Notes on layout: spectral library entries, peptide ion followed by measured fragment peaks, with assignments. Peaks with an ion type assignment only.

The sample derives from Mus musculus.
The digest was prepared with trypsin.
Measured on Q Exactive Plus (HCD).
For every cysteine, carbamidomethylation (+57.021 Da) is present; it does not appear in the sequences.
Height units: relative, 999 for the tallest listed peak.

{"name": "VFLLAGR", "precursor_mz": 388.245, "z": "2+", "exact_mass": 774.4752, "productMz": [72.081, 86.097, 120.081, 158.092, 175.118, 199.180, 215.113, 219.149, 227.174, 232.140, 233.164, 242.148, 247.143, 261.159, 286.150, 303.176, 416.260, 529.344, 676.412], "int": [604, 999, 811, 75, 211, 68, 33, 455, 54, 33, 82, 32, 190, 37, 67, 150, 302, 583, 135], "annotation": ["imm(V)", "imm(L/I)", "imm(F)", "y1-NH3", "y1", "int LL-CO", "y2-NH3", "a2", "int LL", "y2", "int FL-CO", "int LAG", "b2", "int FL", "y3-NH3", "y3", "y4", "y5", "y6"]}
Reliability: 0.99

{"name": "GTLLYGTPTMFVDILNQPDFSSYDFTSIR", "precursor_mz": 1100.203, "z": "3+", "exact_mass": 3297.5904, "productMz": [228.134, 243.109, 254.150, 272.159, 357.249, 375.235, 385.245, 476.285, 477.216, 576.283, 623.352, 688.366, 691.312, 717.827, 718.331, 738.383, 901.441, 988.469, 1075.505, 1222.575, 1337.594, 1396.682, 1416.641, 1434.654, 1545.686, 1562.732, 1676.770, 1789.846], "int": [50, 55, 256, 110, 54, 64, 32, 32, 34, 60, 185, 105, 135, 90, 91, 101, 86, 147, 238, 182, 113, 69, 34, 999, 71, 81, 133, 87], "annotation": ["int LN", "int NQ", "b3-H2O", "b3", "a4", "y3", "b4", "y4", "int PTMF", "int PTMFV", "y5", "b7-H2O", "int PTMFVD", "y12 2+", "y12 2+ isotope", "y6", "y7", "y8", "y9", "y10", "y11", "b13", "y12-H2O", "y12", "y13-NH3", "y13", "y14", "y15"]}
Reliability: 0.99

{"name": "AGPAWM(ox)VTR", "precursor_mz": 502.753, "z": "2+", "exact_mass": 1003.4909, "productMz": [70.066, 72.081, 74.061, 101.071, 129.066, 159.091, 175.119, 226.118, 438.722, 522.272, 644.348, 708.347, 715.386, 779.380], "int": [999, 446, 120, 210, 111, 138, 528, 187, 298, 94, 198, 304, 144, 185], "annotation": ["imm(P)", "imm(V)", "imm(T)", "a2", "b2", "imm(W)", "y1", "b3", "y7 2+", "y4", "y5-CH4SO", "y5", "y6-CH4SO", "y6"]}
Reliability: 0.99